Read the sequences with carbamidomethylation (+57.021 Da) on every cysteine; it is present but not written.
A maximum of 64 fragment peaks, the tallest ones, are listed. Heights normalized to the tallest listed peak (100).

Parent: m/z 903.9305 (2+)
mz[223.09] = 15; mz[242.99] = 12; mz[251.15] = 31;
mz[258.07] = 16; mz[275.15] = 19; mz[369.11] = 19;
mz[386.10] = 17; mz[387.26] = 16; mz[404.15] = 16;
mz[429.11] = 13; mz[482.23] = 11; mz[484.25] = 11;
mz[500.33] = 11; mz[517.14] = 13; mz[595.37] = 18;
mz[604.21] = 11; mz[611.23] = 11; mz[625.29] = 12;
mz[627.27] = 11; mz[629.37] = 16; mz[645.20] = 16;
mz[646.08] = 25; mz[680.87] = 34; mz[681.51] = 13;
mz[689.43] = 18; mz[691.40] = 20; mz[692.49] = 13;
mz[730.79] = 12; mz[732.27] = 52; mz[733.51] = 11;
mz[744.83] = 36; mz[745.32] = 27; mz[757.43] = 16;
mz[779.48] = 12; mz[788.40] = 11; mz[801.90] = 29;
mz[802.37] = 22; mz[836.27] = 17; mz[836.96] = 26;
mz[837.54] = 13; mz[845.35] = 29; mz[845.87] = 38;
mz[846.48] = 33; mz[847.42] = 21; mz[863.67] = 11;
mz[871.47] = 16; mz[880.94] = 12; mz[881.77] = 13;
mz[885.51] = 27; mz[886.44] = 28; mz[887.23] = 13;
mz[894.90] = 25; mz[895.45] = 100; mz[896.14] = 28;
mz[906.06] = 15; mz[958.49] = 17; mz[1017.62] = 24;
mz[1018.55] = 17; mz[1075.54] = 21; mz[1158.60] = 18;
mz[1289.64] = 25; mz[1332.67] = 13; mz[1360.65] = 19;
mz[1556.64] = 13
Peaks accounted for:
1075.54: y10
1556.64: y14
251.15: b2
595.37: b5
732.27: b6
958.49: b8
1158.60: b10
1289.64: b11
1360.65: b12
680.87: b12^2
744.83: b13^2
801.90: b14^2
845.87: b15^2
223.09: a2
1332.67: a12
894.90: precursor-H2O^2
What it could be:
* HLTSRHPEAEMAQNSV, probability 0.99
Calculated monoisotopic mass: 1805.8479 Da
Mass error: -0.8 ppm
Explained intensity: 31%
Protein match: Junction plakoglobin (JUP, P14923)
Position in protein: 461-476
Protein's organism: Homo sapiens
Neutral mass: 1805.846 Da

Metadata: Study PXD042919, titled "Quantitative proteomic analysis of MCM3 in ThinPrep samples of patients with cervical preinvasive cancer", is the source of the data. The sample is from Homo sapiens. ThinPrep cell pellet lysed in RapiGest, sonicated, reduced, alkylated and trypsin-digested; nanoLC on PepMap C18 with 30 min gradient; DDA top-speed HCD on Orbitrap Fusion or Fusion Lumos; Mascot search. Sample details: material: cervical cytology cells (ThinPrep liquid-based sample); method: Orbitrap Fusion, DDA. Proteins were cut into peptides with trypsin. The fragment scans are low resolution (about ±0.5 m/z).